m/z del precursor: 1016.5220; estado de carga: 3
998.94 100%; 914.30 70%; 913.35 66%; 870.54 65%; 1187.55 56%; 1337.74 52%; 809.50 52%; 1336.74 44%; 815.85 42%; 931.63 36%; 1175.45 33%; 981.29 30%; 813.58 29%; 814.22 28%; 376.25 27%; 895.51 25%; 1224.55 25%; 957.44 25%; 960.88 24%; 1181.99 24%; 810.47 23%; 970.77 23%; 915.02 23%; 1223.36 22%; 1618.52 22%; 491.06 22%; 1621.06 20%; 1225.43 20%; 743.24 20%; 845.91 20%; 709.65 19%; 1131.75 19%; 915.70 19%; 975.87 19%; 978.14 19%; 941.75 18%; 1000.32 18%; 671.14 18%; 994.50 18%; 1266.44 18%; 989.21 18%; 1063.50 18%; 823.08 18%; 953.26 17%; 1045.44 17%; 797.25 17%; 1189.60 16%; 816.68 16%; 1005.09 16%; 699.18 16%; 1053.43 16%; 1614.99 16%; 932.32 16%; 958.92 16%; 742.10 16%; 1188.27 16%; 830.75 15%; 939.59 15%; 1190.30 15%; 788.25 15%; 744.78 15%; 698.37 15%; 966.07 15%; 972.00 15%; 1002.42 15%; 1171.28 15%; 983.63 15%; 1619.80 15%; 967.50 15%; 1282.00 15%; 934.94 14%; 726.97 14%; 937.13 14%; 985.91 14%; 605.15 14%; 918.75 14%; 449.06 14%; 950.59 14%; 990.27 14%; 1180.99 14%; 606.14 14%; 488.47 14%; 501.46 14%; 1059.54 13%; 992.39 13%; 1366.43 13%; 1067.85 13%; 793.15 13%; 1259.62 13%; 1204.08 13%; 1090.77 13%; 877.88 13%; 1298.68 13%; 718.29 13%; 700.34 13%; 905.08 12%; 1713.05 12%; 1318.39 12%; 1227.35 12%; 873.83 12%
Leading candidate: (tmt)-SPSVLTVPGLTEMAVFSC(cam)EAHNDK(tmt) [near certain]
Modifications: a TMT 6/10/11-plex tag on the N-terminus, carbamidomethylation on C18 and a TMT 6/10/11-plex tag on K24
Chemical formula: C127[13C]8H217N31[15N]2O42S2
Precursor mass error: -2.2 ppm
Share of listed intensity explained: 14%
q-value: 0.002
Protein match: Tyrosine-protein kinase Mer (MERTK, Q12866)
Residues: 245-268
Interpreted peaks: 913.35 = b7 | 1336.74 = b23(2+) or y9 | 813.58 = y5 | 376.25 = y1 | 895.51 = b7-H2O | 1224.55 = y20(2+) | 1189.60 = y8 | 1053.43 = b18(2+) | 605.15 = y3 | 501.46 = b3 | 1366.43 = y23(2+) | 1067.85 = y17(2+) or b9

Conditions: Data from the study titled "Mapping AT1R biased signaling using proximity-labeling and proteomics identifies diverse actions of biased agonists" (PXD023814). The sample was taken from Homo sapiens. Conditions of this sample: material: cells (streptavidin-enriched proximity-labeled proteins); genotype: doxycycline-inducible AT1R-APEX overexpression; extract: biotin-streptavidin enrichment; method: TMT multiplexed labeling, Orbitrap. The sample was digested using trypsin. Fragmentation | CID. Fragment tolerance: 0.5 m/z.